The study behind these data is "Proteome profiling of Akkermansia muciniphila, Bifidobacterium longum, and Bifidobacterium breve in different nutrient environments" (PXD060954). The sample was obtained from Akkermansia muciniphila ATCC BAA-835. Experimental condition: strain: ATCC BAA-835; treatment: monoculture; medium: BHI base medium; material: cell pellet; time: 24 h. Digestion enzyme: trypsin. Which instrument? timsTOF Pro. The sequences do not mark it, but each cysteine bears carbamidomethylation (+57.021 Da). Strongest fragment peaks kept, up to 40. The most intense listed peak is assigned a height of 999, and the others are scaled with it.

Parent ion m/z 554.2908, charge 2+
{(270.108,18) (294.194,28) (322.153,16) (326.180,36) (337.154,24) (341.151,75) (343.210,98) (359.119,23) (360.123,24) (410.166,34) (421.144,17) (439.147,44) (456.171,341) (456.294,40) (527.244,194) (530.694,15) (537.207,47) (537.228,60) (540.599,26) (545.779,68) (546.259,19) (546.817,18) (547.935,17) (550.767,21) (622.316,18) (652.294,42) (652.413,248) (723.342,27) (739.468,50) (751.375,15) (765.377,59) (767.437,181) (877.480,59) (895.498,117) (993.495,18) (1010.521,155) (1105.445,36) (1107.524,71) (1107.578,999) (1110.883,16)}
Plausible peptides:
  PDQDVPIPAR: firm, 99%
Modifications: none
Error: -4.5 ppm
Organism: Akkermansia muciniphila
Neutral mass: 1106.567 Da
Residues the ladder does not order: V5-P6, P8-R10
Peak annotations: y3-NH3 at 326.180; b3 at 341.151; y3 at 343.210; int. DQD at 359.119; b4-NH3 at 439.147; b4 at 456.171; y4 at 456.294; b5-H2O at 537.228; parent-NH3++ at 545.779; b6 at 652.294; y6 at 652.413; b7 at 765.377; y7 at 767.437; y8-H2O at 877.480; y8 at 895.498; y9-NH3 at 993.495; y9 at 1010.521; parent at 1107.578